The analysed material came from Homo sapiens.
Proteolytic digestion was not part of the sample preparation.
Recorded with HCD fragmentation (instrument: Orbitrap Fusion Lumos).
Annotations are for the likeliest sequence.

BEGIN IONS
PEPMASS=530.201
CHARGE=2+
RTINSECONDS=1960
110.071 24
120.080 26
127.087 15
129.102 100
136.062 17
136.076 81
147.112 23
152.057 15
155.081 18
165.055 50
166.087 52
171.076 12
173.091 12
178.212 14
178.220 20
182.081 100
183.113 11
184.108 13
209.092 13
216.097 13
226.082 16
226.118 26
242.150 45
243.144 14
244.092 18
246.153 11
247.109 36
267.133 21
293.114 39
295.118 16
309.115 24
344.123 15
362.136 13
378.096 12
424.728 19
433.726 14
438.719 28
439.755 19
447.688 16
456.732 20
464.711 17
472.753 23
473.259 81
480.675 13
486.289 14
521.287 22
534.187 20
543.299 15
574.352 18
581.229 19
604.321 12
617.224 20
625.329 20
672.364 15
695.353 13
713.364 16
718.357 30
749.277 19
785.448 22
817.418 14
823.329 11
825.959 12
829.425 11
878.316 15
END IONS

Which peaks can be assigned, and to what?
y1 +Y at 182.081, b2 +VM(+15.99) at 247.109, b3 +D at 362.136, b5 +DG at 534.187, b7 +TN at 749.277, b8 +E at 878.316, y2-H2O at 293.114, b2-CH4SO at 183.113, b3-H2O at 344.123, b6-H2O at 617.224, int M(+15.99)DD at 378.096, imm(Y) at 136.076

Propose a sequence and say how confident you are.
{"VM(+15.99)DDGTNEY": "99%"}

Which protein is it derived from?
Pecanex-like protein 1 (PCNX1, Q96RV3), residues 1916 to 1924.

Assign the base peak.
What appears at m/z 182.081 is y1, namely the last residue (Y), charge 1+.

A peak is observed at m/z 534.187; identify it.
At m/z 534.187 the ion is b5, which denotes the first 5 residues (VMDDG), charge 1+.

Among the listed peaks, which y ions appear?
y1.